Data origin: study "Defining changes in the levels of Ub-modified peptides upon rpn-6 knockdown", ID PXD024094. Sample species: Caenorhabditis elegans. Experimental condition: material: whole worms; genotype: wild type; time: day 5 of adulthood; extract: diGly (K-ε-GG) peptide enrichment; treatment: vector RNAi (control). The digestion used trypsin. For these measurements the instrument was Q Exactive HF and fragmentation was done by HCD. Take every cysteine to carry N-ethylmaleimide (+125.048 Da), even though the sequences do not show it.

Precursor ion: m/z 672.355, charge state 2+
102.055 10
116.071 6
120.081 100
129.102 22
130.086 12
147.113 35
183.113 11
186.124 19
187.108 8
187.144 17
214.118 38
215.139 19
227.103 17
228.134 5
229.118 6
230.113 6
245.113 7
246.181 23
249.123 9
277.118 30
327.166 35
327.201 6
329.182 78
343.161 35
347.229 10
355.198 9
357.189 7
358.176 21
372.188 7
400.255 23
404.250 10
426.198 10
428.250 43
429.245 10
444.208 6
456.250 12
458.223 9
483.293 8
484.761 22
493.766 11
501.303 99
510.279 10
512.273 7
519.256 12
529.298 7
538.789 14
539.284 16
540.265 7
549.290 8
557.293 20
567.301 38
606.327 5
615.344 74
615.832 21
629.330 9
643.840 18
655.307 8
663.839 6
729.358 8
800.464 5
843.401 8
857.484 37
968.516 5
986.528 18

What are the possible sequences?
[Gln->pyro-Glu]-QVFEK[GG]NPGTVK (0.99)

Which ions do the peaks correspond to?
{"E immonium": 102.055, "F immonium": 120.081, "y_1-H2O": 129.102, "y_1-NH3": 130.086, "y_1": 147.113, "a_2": 183.113, "y_2": 246.181, "FE-CO internal": 249.123, "FE internal": 277.118, "y_3": 347.229, "PGTV internal": 355.198, "K[GG]N internal": 357.189, "b_3": 358.176, "EK[GG] internal": 372.188, "y_4": 404.250, "y_7²⁺": 429.245, "y_5-H2O": 483.293, "y_8-H2O²⁺": 484.761, "y_8²⁺": 493.766, "y_5": 501.303, "FEK[GG] internal": 519.256, "y_9²⁺": 567.301, "y_6": 615.344, "parent-NH3²⁺": 663.839, "b_5": 729.358, "b_6": 843.401, "y_7": 857.484, "y_8-H2O": 968.516, "y_8": 986.528}